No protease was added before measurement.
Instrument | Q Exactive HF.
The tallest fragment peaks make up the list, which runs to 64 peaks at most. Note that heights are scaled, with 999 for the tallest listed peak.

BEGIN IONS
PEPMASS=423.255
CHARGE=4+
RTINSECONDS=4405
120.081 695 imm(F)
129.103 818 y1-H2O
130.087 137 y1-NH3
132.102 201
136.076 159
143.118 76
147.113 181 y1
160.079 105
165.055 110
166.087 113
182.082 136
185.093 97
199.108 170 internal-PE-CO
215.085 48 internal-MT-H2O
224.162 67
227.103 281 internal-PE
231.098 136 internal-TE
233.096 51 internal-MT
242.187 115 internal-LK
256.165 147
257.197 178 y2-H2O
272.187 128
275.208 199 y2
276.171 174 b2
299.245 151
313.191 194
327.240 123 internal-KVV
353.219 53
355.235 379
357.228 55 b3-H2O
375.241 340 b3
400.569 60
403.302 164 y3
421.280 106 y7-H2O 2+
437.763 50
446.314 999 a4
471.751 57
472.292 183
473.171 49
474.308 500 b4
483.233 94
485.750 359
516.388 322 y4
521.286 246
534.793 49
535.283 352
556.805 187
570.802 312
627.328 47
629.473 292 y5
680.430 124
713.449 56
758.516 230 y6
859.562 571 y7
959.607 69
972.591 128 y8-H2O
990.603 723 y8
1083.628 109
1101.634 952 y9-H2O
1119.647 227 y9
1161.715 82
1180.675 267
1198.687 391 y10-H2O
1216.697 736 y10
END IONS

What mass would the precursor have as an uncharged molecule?
Result 1688.991 Da; calc: (m/z − 1.00728) × 4.

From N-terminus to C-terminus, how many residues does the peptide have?
The peptide is 14 residues long.

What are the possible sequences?
FKVVPEMTEILKKK
Reliability: 0.99

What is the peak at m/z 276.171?
m/z 276.171 represents b2, namely the first 2 residues (FK), charge 1+.

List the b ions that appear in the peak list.
b2, b3 and b4.

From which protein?
Electron transfer flavoprotein subunit alpha, mitochondrial (ETFA, P13804), residues 320 to 333.